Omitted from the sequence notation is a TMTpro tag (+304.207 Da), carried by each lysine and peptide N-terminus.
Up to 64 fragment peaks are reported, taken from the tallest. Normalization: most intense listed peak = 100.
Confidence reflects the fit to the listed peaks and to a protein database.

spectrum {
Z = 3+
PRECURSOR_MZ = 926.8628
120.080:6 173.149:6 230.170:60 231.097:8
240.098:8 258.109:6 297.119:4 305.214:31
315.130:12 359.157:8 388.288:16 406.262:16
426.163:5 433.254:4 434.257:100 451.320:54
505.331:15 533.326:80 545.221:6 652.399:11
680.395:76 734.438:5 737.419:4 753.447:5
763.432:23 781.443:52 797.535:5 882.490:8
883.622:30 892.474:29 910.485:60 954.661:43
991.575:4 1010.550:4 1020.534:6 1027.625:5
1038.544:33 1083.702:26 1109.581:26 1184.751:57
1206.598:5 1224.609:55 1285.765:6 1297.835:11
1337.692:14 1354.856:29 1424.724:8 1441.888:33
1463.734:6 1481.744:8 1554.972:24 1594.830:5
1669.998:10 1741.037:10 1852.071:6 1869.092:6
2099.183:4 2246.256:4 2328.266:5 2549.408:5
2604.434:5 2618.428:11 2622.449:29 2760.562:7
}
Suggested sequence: EVFTEQADLSGITEAKK
Chance of being right: 99%
Not ruled out: none
Modified residues: only the fixed ones | Calculated monoisotopic mass: 2777.5633 Da | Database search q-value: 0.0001 | Protein's organism: Mus musculus | Measured neutral mass: 2777.567 Da
Explained peaks:
120.080 → F immonium
231.097 → int(TE)
240.098 → int(EQ-H2O)
258.109 → int(EQ)
305.214 → tag ion
315.130 → int(QAD)
359.157 → int(TEQ)
406.262 → a1
434.257 → b1
451.320 → y1
505.331 → a2
533.326 → b2
652.399 → a3
680.395 → b3
734.438 → int(TEAK)
753.447 → a4
763.432 → b4-H2O
781.443 → b4
882.490 → a5
883.622 → y2
892.474 → b5-H2O
910.485 → b5
954.661 → y3
1010.550 → a6
1020.534 → b6-H2O
1038.544 → b6
1083.702 → y4
1109.581 → b7
1184.751 → y5
1206.598 → b8-H2O
1224.609 → b8
1297.835 → y6
1337.692 → b9
1354.856 → y7
1424.724 → b10
1441.888 → y8
1463.734 → b11-H2O
1481.744 → b11
1554.972 → y9
1594.830 → b12
1669.998 → y10
1741.037 → y11
1852.071 → y12-NH3
1869.092 → y12
2099.183 → y14
2246.256 → y15
2328.266 → b16

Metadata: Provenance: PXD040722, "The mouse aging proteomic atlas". The sample under study is from Mus musculus. Sample details: strain: C57BL/6J; genotype: wild type; mixed in run: ages 6, 15, 24 and 30 months. Digestion of the proteins employed trypsin. The spectra were recorded on Orbitrap Fusion Lumos.